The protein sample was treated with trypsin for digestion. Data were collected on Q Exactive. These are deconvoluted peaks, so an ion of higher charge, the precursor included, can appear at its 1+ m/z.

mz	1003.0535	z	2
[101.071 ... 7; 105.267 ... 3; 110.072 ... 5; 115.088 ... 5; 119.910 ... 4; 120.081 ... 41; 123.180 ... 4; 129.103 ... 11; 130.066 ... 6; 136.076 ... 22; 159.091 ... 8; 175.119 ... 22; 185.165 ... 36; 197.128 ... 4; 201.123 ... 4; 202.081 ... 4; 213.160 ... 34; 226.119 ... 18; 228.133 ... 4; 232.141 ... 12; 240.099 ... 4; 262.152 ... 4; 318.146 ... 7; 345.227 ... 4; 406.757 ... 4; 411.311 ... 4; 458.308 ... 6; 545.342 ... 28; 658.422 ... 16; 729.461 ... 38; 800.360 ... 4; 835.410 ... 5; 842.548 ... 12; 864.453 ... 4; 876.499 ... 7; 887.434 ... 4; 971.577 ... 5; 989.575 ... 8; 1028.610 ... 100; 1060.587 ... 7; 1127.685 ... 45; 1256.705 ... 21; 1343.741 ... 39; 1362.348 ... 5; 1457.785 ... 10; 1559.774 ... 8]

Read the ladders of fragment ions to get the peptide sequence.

The precursor appears at m/z 1003.0535 with charge 2+; its neutral mass is 2004.092 Da.

Stepping through the y ions from the C-terminus, beginning from water plus a proton (19.018):
y1 175.119: +156.101 = R
y2 232.141: +57.022 = G
y3 345.227: +113.086 = L/I
y4 458.308: +113.081 = L/I
y5 545.342: +87.034 = S
y6 658.422: +113.080 = L/I
y7 729.461: +71.039 = A
y8 842.548: +113.087 = L/I
y9 971.577: +129.029 = E
y10 1028.610: +57.033 = G
y11 1127.685: +99.075 = V
y13 1343.741: +216.056 = a gap that fits D + T, or E + S (order open)
y14 1457.785: +114.044 = N
Remaining mass between the last y ion and MH+: 547.31 = an unresolved gap

Combined: [gap 547.31]N[gap 216.056]VGELALSLLGR. These steps give only the mass of each gap. Any L could be I.

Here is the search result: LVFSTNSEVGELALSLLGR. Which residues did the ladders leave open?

547.31: LVFST, 547.301 by calculation
216.056: SE, 216.075 by calculation
Its calculated mass is 2004.089 Da, and the precursor gives 2004.092.

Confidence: confident, 99%
Identified fragments: 120.081 [imm(F)], 175.119 [y1], 185.165 [a2], 201.123 [int. LS], 202.081 [int. NS], 213.160 [b2], 232.141 [y2], 345.227 [y3], 458.308 [y4], 545.342 [y5], 658.422 [y6], 729.461 [y7], 842.548 [y8], 971.577 [y9], 1028.610 [y10], 1127.685 [y11], 1256.705 [y12], 1343.741 [y13], 1457.785 [y14]